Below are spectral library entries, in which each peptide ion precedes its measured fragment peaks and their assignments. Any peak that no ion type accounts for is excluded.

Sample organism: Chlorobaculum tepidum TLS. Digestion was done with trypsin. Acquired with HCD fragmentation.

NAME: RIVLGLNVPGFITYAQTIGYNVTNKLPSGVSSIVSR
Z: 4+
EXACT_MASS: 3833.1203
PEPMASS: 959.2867
#;Mass;rel_int;label
1;211.1444;3.9;int(LP)
2;262.1504;3.7;y_2
3;302.1501;9.5;int(PGF)
4;344.1941;3.7;y_3-NH3
5;415.2340;4.1;int(PGFI)
6;494.7736;4.9;y_10^2+
7;539.3651;5.5;b_5
8;648.3665;7.4;y_6
9;652.4497;5.4;b_6
10;679.3474;3.3;int(PGFITY)
11;690.9220;5.2;b_13^2+
12;738.4980;3.5;a_7
13;766.4930;27.8;b_7
14;804.4592;5.0;y_8
15;837.5661;30.9;a_8
16;865.5609;49.8;b_8
17;891.4882;10.4;y_9
18;939.5003;10.6;y_18^2+
19;970.5291;3.6;y_10-H2O
20;988.5411;100.0;y_10
21;996.0477;5.3;y_19^2+
22;1019.6328;11.3;b_10
23;1046.5741;5.8;y_20^2+
24;1101.6244;20.1;y_11
25;1102.0948;5.4;y_21-NH3^2+
26;1138.7136;5.9;a_11
27;1166.7015;9.8;b_11
28;1229.7202;3.8;y_12
29;1251.7952;6.6;a_12
30;1279.7850;7.5;b_12
31;1343.7620;9.0;y_13
32;1362.8191;6.9;b_13-H2O
33;1380.8306;8.3;b_13
34;1444.8125;6.7;y_14
35;1485.2932;5.1;y_28^2+
36;1543.8845;4.0;b_14
37;1614.9437;4.1;b_15
38;1878.0156;4.9;y_18
Probability: 99%

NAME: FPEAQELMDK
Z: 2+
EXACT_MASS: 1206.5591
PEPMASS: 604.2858
#;Mass;rel_int;label
1;217.1337;26.9;a_2
2;244.1287;9.9;y_2-H2O
3;245.1286;19.9;b_2
4;262.1396;22.6;y_2
5;298.1400;17.1;int(PEA)
6;329.1458;11.9;int(EAQ)
7;374.1723;9.8;b_3
8;393.1808;20.9;y_3
9;426.1969;9.4;int(PEAQ)
10;506.2642;18.8;y_4
11;521.7453;11.0;y_9-H2O^2+
12;530.7523;100.0;y_9^2+
13;635.3082;18.3;y_5
14;668.3211;12.7;int(PEAQEL)
15;763.3629;11.5;y_6
16;834.4004;77.8;y_7
17;963.4427;78.5;y_8
18;1060.4945;27.5;y_9
Probability: 99%

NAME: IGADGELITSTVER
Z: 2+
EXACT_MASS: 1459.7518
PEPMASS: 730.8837
#;Mass;rel_int;label
1;187.0712;15.2;int(AD)
2;201.1230;6.8;int(TV)
3;242.1489;8.0;b_3
4;244.0922;12.8;int(GAD)
5;287.1352;6.5;y_2-NH3
6;300.1548;9.1;int(GEL)
7;302.0984;16.3;int(DGE)
8;357.1765;12.7;b_4
9;415.1837;10.9;int(DGEL)
10;504.2776;11.9;y_4
11;515.2480;6.7;a_6
12;543.2422;14.3;b_6
13;591.3086;25.9;y_5
14;692.3574;96.8;y_6
15;805.4412;100.0;y_7
16;918.5259;81.9;y_8
17;1047.5675;17.6;y_9
18;1104.5889;43.6;y_10
19;1219.6156;38.1;y_11
20;1290.6570;9.1;y_12
21;1347.6748;35.3;y_13
Probability: 99%